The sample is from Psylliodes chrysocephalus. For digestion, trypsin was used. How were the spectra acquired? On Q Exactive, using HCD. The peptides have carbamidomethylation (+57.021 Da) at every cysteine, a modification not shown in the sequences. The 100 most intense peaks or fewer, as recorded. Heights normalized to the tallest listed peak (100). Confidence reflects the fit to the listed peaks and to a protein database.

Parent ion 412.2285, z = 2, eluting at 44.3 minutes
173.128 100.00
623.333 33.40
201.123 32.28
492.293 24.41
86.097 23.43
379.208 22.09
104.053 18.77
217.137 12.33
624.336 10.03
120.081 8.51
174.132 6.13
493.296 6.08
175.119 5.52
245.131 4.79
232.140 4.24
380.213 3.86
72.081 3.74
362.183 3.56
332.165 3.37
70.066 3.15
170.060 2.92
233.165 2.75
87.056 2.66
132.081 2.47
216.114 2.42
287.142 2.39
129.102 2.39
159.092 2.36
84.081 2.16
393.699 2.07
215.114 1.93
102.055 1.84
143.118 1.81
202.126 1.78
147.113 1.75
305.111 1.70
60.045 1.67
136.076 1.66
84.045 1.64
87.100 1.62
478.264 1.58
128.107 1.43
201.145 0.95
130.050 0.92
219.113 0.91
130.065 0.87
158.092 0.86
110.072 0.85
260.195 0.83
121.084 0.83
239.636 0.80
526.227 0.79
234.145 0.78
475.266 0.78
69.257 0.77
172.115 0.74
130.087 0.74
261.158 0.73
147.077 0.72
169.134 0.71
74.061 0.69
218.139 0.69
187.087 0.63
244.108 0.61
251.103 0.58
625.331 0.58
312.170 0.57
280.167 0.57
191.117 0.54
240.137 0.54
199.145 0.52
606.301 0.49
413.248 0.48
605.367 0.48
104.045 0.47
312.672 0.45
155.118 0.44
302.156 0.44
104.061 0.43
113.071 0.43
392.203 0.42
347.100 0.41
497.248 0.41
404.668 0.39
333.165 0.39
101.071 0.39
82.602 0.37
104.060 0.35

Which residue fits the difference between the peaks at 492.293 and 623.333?
Gap of 131.040 observed, consistent with residue mass 131.040 for methionine (M).

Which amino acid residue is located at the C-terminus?
Arginine, R.

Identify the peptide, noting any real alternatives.
SLMLFGR
Conf.: 99%

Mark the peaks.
{"173.128": "a2", "623.333": "y5", "201.123": "b2", "492.293": "y4", "86.097": "imm. L/I", "379.208": "y3", "104.053": "imm. M", "217.137": "int(LM-CO)", "624.336": "y5+i", "120.081": "imm. F", "174.132": "a2+i", "493.296": "y4+i", "175.119": "y1", "245.131": "int(LM)", "232.140": "y2", "380.213": "y3+i", "362.183": "y3-NH3", "332.165": "b3", "233.165": "int(LF-CO)", "215.114": "y2-NH3", "202.126": "b2+i", "60.045": "a1", "87.100": "imm. L/I+i", "158.092": "y1-NH3", "121.084": "imm. F+i", "475.266": "y4-NH3", "261.158": "int(LF)", "218.139": "int(LM-CO)+i", "312.170": "y5^2", "606.301": "y5-NH3", "312.672": "y5^2+i", "392.203": "int(MLF)"}

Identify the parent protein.
Cytochrome c oxidase assembly protein COX20, mitochondrial (PSYICH_LOCUS3662, A0A9P0CMQ0), residues 9 to 15.